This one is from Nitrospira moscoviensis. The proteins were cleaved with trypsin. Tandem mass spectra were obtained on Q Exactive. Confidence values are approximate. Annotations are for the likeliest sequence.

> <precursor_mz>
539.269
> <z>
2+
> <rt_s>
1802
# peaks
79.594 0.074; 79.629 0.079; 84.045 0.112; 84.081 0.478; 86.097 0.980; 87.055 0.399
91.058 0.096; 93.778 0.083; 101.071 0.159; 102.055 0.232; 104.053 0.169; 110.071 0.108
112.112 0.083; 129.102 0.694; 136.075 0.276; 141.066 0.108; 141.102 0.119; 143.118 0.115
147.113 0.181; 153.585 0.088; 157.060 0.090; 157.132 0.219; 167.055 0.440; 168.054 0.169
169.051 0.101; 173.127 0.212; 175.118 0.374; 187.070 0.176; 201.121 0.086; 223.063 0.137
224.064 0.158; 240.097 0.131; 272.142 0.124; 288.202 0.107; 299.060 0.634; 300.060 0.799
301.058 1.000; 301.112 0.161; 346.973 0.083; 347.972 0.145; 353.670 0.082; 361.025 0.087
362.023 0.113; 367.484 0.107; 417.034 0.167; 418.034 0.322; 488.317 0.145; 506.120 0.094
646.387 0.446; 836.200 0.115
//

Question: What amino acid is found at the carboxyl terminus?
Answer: R, that is, arginine.

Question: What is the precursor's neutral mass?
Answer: 1076.523 Da, obtained as 2 × (m/z − 1.00728).

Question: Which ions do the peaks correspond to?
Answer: immonium L/I = 86.097, immonium N = 87.055, immonium M = 104.053, y1+ = 175.118, b2+ = 187.070, y2+ = 288.202, b3+ = 301.112, y4+ = 488.317, y6+ = 646.387

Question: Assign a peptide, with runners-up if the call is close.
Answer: ADNMGTVTIR [99%]

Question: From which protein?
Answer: Type 4 fimbrial biogenesis protein PilX N-terminal domain-containing protein (NITMOv2_4452, A0A0K2GIR0), residues 349 to 358.

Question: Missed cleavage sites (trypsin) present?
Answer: It has none.

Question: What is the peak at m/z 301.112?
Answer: The ion observed at m/z 301.112 is b3+. It represents the first 3 residues (ADN), charge 1+.